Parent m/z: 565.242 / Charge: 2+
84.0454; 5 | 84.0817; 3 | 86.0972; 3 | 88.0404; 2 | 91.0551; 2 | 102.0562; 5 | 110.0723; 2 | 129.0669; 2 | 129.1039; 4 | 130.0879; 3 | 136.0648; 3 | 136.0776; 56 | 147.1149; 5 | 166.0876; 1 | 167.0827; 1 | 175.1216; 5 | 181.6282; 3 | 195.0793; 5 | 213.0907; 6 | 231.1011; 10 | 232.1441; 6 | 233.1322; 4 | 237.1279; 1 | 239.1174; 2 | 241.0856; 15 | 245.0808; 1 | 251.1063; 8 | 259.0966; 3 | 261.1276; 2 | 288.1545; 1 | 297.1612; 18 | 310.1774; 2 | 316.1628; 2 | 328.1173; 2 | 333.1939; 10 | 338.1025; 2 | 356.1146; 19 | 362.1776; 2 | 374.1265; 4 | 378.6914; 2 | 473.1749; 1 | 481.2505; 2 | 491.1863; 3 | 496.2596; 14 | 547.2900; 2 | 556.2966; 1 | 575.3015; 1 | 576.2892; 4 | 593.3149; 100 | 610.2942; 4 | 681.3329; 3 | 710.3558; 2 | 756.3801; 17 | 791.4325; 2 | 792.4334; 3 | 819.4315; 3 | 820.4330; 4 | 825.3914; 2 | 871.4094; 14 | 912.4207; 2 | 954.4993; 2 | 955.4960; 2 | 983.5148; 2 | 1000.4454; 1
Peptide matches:
#1 EEDYPYTGR, 99%
Modifications: none | Molecular formula: C49H68N12O19 | Calculated monoisotopic mass: 1128.4724 Da | Share of listed intensity explained: 76% | Cleavages seen: 8 of 8 | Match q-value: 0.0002 | Precursor neutral mass: 1128.469 Da | Residues the ladder does not order: none
Assigned peaks:
ion	m/z
y5	593.3149
imm(Y)	136.0776
b3-H2O	356.1146
y5++	297.1612
y6	756.3801
b2-H2O	241.0856
y4	496.2596
y7	871.4094
a2	231.1011
y3	333.1939
y2	232.1441
imm(E-H2O)	84.0454
a1	102.0562
y1	175.1216
b3	374.1265
int YP-CO	233.1322
y5-NH3	576.2892
b2	259.0966
int YP	261.1276
int PYT	362.1776
imm(D)	88.0404
y3-NH3	316.1628
y6++	378.6914
y5-H2O++	288.1545
int ED	245.0808
y8	1000.4454
y5-H2O	575.3015

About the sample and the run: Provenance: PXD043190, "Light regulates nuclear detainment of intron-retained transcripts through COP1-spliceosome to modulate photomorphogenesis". Origin (species): Arabidopsis thaliana. Experimental condition: genotype: DCS3 overexpression (HA tag); treatment: immunoprecipitation bait DCS3 (HA tag). Proteolysis was carried out with trypsin. Precursors were fragmented using HCD; instrument: Orbitrap Fusion.